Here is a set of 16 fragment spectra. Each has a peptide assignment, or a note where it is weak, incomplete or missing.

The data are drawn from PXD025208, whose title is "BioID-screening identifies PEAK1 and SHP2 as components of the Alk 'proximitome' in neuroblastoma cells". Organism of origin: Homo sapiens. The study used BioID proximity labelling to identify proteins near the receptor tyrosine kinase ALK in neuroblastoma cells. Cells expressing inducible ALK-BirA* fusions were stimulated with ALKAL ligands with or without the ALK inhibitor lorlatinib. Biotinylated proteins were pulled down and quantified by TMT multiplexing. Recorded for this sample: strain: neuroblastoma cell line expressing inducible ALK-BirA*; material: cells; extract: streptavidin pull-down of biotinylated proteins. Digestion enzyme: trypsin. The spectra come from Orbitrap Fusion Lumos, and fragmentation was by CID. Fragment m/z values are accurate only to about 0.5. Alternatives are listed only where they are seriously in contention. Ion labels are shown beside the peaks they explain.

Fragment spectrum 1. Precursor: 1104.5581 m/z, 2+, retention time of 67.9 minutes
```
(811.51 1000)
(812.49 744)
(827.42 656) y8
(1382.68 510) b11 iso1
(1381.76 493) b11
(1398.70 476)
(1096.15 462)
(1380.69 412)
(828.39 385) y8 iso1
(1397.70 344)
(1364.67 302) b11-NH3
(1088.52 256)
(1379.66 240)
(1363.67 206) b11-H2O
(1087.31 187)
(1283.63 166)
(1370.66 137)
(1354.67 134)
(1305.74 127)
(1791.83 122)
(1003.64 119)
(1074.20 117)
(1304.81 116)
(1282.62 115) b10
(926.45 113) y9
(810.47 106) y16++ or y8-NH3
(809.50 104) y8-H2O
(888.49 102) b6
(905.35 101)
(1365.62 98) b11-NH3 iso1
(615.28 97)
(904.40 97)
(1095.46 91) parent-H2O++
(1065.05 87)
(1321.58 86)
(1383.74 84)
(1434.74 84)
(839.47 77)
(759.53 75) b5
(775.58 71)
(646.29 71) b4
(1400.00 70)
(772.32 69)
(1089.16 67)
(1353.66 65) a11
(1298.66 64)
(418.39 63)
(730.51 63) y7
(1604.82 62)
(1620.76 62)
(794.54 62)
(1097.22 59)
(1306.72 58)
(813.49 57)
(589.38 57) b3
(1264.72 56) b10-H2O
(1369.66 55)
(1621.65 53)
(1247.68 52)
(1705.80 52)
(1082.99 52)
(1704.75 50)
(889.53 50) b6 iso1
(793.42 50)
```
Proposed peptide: (+304.21)-GNLGLEGSC(+45.99)TVPP(+15.99)NVATGR, 30%; else (+304.21)-GNLGLEGSC(+45.99)TVP(+15.99)PNVATGR, 5%

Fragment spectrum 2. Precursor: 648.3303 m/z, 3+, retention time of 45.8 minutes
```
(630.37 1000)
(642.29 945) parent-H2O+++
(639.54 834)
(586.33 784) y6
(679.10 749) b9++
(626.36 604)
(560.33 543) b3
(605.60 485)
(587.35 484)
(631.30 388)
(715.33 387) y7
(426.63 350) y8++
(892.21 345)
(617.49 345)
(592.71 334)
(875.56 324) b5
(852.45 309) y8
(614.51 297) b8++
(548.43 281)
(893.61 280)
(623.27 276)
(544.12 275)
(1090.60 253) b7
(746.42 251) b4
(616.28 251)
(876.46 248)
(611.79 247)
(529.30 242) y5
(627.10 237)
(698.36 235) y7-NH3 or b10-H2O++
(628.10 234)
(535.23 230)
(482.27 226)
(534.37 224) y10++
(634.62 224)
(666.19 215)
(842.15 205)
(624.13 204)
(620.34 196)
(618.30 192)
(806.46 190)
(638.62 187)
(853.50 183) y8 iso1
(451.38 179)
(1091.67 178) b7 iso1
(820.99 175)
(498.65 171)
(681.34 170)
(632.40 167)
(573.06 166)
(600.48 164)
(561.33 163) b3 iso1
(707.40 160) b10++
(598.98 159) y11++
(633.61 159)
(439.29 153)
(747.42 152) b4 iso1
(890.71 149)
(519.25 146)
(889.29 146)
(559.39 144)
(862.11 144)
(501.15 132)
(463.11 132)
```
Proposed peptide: (+304.21)-AAIWESQHEGPEGAR as its M+1 isotope, 99%

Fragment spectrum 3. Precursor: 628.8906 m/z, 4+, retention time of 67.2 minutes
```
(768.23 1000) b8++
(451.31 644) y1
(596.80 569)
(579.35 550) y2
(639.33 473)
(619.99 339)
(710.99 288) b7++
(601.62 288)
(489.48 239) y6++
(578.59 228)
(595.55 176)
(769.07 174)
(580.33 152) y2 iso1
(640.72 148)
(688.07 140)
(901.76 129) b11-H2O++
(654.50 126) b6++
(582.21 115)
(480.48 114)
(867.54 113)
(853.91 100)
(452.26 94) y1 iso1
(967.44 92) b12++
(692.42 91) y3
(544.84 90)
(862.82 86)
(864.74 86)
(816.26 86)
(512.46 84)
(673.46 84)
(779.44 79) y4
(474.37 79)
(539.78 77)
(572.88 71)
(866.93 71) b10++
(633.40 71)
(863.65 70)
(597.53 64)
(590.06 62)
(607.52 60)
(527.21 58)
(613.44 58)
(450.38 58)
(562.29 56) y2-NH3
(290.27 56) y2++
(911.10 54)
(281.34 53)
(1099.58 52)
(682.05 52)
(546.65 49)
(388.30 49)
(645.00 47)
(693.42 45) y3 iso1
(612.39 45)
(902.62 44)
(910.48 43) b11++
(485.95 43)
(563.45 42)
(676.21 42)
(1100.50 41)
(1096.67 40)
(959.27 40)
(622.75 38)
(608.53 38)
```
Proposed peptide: (+304.21)-IIDK(+304.21)TQLNPTSLQK(+304.21) as its M+1 isotope, 99%

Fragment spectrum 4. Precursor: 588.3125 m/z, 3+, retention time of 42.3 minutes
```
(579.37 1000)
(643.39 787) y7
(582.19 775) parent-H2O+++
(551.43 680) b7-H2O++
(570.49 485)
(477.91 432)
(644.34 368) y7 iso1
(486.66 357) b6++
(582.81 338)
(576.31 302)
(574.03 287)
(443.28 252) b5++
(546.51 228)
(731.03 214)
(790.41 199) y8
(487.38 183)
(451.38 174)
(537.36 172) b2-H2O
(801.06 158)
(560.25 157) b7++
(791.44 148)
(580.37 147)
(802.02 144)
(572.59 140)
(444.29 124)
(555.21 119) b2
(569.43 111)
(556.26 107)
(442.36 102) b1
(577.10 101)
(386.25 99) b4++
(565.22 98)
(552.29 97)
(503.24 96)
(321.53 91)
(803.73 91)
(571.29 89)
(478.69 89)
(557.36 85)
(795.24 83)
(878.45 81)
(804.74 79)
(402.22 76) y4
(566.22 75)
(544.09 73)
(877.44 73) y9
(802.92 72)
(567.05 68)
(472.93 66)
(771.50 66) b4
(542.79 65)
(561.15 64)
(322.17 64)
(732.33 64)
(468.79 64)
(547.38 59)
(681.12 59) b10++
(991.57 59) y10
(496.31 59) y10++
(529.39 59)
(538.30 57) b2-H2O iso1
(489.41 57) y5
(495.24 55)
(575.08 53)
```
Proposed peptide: (+304.21)-HISENSFGPSGGLR as its M+1 isotope, 98%

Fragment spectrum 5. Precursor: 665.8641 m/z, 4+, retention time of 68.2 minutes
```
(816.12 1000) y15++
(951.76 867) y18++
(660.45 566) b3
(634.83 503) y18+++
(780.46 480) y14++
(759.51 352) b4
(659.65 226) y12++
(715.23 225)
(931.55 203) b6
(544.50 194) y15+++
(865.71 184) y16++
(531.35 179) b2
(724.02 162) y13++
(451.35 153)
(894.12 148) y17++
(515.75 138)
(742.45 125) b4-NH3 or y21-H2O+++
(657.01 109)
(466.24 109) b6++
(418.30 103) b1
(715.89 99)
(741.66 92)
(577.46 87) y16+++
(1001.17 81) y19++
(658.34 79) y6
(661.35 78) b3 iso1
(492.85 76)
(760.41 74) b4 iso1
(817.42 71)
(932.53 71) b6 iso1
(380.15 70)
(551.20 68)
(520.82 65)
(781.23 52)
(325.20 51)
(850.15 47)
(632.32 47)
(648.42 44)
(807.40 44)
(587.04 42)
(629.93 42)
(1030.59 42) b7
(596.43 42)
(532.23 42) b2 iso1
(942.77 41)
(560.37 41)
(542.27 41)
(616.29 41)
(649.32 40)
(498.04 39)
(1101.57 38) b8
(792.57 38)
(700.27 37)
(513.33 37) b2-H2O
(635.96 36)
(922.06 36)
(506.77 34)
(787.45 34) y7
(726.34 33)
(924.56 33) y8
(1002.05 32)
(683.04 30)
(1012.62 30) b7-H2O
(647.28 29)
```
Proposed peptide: (+304.21)-LLEVN(+0.98)GVALQGAEHHEAVEALR, 95%

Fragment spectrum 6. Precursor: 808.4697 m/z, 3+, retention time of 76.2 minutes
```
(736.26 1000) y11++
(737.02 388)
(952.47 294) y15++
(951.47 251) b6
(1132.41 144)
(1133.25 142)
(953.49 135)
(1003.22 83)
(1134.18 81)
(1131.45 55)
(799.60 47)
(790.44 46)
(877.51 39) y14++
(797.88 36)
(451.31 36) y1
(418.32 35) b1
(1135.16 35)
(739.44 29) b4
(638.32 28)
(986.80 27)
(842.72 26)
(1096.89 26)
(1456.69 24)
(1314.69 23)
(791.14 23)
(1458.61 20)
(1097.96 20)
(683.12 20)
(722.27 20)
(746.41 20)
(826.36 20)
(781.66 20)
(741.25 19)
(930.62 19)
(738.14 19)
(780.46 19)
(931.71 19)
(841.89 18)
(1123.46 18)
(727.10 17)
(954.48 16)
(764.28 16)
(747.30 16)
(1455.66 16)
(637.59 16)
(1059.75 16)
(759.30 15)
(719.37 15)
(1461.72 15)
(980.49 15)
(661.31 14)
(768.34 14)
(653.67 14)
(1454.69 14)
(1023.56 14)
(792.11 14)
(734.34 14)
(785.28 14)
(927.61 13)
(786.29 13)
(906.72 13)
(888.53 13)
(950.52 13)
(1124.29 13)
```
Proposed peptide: (+304.21)-LTC(+45.99)APDPSTVRPVAVLK(+304.21) as its M+2 isotope, 99%

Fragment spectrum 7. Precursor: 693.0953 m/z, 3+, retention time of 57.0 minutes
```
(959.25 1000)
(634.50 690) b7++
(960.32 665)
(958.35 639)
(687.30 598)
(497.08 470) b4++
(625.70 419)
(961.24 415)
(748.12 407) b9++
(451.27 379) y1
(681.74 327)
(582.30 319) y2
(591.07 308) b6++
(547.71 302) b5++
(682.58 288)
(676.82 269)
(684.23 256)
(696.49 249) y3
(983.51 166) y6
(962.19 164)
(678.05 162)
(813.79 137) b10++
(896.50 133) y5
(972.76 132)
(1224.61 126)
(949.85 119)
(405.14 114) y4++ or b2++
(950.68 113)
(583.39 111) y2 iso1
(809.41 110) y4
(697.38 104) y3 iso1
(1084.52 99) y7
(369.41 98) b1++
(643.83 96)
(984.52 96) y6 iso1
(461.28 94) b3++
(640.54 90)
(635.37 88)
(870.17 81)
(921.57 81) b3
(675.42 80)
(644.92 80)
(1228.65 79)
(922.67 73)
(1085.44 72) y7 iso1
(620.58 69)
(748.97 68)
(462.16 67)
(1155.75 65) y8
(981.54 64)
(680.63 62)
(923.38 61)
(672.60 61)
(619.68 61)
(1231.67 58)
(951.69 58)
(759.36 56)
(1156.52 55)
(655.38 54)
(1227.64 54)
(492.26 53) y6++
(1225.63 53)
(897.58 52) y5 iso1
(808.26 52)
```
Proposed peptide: (+304.21)-K(+304.21)ALATSSINMK(+304.21) as its M+1 isotope, 99%

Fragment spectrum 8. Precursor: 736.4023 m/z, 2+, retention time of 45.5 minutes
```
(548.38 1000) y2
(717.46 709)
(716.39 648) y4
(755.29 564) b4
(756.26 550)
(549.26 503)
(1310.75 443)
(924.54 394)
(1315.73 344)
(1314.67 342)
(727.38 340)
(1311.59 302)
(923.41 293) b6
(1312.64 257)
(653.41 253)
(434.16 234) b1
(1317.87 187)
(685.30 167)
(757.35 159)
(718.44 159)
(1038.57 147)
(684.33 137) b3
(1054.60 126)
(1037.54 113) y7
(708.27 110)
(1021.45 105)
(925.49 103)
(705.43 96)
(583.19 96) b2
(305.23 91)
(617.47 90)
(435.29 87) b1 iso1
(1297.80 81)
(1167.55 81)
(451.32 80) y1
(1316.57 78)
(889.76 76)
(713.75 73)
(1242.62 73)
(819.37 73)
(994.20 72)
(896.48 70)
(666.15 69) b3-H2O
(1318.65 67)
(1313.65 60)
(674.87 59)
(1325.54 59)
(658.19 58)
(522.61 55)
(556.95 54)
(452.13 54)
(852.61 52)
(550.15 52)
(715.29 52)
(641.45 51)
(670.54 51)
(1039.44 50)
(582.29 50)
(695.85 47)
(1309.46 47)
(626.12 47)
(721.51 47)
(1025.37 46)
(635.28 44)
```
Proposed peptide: (+304.21)-EC(+45.99)TAPAPK(+304.21) as its M+1 isotope, 99%

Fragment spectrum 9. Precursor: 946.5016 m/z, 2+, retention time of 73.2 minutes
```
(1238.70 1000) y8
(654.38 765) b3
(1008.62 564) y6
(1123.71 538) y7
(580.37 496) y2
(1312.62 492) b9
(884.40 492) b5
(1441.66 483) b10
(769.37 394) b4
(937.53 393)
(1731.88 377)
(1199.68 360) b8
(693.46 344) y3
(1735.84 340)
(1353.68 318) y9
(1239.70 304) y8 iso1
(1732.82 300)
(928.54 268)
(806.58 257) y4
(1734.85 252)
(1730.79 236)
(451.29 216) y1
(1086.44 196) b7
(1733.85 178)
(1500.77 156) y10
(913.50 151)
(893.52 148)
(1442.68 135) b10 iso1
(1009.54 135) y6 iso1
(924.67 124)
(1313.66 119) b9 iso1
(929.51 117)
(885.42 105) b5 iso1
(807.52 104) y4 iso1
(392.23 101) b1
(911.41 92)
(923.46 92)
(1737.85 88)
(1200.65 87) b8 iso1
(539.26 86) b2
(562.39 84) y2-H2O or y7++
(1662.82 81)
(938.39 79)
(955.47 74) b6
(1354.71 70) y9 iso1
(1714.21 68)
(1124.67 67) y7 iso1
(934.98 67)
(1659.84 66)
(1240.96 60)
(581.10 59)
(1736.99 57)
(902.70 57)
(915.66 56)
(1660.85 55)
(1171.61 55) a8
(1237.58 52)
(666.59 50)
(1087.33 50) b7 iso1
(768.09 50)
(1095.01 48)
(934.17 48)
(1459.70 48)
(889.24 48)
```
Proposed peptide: (+304.21)-SFN(+0.98)DDAMLIEK(+304.21), 99%

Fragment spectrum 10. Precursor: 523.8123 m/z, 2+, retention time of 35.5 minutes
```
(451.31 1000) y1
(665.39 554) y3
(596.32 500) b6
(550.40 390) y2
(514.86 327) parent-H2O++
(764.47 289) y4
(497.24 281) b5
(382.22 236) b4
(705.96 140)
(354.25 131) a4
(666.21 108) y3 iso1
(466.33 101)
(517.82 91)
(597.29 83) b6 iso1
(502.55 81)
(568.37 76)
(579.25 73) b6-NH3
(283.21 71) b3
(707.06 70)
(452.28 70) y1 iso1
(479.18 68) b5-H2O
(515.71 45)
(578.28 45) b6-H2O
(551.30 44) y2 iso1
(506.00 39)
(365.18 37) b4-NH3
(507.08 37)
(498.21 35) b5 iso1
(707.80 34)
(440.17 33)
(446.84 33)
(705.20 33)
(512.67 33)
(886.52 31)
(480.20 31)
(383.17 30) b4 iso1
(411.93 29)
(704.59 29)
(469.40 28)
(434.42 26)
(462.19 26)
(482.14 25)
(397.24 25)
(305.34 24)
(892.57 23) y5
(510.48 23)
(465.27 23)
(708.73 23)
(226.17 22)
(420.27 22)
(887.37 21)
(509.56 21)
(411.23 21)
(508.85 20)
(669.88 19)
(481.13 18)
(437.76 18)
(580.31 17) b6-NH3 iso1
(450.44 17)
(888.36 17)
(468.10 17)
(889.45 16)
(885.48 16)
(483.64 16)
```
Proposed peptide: GPQVDVK(+304.21), 99%

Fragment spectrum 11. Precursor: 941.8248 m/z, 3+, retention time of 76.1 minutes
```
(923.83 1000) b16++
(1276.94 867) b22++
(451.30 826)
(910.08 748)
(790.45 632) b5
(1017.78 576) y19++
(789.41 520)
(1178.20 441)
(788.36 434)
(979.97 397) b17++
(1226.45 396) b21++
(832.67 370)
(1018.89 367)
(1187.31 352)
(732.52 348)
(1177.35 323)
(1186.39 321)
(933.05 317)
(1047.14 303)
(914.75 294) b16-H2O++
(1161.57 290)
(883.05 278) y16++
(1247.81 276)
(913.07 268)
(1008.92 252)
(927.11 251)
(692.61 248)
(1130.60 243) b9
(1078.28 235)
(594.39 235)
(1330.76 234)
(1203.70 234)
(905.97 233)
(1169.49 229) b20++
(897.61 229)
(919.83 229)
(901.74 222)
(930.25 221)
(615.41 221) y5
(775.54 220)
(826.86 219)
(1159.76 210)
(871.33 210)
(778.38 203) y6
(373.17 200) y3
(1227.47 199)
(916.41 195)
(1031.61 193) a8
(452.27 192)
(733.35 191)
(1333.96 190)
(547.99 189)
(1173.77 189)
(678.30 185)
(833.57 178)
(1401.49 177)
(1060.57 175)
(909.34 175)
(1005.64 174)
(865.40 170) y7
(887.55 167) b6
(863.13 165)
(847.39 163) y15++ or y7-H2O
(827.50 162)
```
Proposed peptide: (+304.21)-ALLSTPN(+0.98)GAPEGTTTEISYEITPR, 85%

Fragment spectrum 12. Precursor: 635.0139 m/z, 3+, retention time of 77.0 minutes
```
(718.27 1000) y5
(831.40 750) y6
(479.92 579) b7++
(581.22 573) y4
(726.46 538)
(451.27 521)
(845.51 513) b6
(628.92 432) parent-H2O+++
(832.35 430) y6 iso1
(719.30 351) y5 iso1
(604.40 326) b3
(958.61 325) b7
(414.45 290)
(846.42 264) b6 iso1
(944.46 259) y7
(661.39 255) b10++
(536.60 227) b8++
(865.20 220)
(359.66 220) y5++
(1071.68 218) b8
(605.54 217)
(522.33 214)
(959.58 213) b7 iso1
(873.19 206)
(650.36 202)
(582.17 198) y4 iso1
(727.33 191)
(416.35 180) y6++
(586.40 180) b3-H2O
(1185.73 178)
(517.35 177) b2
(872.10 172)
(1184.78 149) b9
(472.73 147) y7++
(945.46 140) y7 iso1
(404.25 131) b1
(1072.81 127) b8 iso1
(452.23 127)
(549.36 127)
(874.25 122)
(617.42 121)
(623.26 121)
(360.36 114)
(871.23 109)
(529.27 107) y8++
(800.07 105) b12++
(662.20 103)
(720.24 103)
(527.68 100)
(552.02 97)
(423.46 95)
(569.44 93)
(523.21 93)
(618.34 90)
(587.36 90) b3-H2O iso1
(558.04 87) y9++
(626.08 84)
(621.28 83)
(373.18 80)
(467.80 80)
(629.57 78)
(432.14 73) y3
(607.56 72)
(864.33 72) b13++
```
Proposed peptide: (+304.21)-VLSPSGLLIHC(+45.99)QER as its M+1 isotope, 99%

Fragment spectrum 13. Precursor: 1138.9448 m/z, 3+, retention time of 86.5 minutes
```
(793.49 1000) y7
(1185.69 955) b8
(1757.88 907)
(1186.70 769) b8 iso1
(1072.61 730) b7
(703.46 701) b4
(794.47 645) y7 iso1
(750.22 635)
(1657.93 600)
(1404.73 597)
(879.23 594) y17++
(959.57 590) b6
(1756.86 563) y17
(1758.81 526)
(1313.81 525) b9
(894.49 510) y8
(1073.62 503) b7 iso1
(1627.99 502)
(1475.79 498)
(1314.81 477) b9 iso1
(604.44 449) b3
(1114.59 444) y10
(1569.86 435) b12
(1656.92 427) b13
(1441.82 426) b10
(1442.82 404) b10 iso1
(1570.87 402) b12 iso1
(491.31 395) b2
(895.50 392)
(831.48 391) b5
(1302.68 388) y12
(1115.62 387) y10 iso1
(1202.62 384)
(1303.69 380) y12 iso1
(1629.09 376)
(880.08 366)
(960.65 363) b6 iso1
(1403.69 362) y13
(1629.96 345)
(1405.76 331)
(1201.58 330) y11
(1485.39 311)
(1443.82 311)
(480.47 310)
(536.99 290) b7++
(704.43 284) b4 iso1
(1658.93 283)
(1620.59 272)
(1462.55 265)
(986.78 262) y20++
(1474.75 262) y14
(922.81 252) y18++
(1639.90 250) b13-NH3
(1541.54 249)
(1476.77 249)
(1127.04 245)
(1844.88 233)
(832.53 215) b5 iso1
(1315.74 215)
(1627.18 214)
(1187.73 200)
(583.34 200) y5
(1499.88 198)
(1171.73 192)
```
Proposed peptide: (+304.21)-ADIVQQLLQQGASPNAATTSGYTPLHLSAR as its M+2 isotope, 30%; else (+304.21)-ADIVQQLLQQGASPN(+0.98)AATTSGYTPLHLSAR as its M+1 isotope, 30%; else (+304.21)-ADIVQQLLQQ(+0.98)GASPNAATTSGYTPLHLSAR as its M+1 isotope, 20%; else (+304.21)-ADIVQQLLQ(+0.98)QGASPNAATTSGYTPLHLSAR as its M+1 isotope, 15%

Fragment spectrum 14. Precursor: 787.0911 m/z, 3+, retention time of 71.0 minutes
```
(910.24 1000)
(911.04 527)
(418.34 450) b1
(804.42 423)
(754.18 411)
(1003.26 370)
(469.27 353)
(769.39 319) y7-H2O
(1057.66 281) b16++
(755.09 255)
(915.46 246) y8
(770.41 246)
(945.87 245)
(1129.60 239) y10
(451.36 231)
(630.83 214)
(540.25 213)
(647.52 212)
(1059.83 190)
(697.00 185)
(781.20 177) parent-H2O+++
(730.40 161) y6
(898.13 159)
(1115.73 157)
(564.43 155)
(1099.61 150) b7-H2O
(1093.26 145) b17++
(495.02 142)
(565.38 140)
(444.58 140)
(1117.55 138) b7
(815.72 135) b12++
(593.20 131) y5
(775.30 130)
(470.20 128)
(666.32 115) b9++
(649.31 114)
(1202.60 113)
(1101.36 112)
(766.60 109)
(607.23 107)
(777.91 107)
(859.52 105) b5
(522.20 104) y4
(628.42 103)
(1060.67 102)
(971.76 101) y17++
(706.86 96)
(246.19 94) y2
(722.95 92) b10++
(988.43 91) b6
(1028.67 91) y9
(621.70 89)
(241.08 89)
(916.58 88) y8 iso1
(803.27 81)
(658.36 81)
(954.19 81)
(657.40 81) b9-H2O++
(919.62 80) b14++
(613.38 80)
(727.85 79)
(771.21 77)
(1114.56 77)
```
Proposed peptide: (+304.21)-IP(+15.99)LSQEEITLQGHAFEAR, 55%

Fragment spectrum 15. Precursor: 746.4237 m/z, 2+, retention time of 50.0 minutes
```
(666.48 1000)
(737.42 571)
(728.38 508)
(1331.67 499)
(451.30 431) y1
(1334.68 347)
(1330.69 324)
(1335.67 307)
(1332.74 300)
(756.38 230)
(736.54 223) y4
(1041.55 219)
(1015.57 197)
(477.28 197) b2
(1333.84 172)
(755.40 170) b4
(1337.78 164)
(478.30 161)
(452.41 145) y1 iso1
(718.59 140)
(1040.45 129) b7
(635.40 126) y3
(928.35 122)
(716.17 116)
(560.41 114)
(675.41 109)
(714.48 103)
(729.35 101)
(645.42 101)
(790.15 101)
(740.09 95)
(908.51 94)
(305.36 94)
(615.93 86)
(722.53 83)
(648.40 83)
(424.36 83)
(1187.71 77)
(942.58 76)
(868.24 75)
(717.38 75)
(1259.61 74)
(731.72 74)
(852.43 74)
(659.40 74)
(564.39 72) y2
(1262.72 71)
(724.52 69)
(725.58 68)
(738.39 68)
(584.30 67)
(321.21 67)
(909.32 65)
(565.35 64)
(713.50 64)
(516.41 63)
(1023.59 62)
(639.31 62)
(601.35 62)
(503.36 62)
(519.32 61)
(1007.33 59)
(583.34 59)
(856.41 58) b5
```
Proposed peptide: (+304.21)-GDYDTALK(+304.21) as its M+1 isotope, 99%

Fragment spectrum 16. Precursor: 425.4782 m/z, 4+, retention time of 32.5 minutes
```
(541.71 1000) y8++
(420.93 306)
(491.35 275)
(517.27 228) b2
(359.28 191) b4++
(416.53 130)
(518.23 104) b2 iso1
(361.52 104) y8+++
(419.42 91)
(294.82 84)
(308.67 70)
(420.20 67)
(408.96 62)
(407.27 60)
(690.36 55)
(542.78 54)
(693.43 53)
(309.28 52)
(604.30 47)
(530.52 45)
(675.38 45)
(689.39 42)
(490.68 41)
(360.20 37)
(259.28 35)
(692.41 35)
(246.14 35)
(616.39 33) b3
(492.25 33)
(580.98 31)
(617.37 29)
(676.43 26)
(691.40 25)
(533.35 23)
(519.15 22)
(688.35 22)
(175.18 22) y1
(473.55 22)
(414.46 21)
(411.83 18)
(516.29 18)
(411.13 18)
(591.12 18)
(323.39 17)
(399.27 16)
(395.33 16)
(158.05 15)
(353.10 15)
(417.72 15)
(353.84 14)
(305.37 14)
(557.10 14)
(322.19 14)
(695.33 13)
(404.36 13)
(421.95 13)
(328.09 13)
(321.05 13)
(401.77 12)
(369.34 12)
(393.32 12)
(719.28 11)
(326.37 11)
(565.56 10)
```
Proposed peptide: (+304.21)-DPVTFQHQHQR as its M+2 isotope, 98%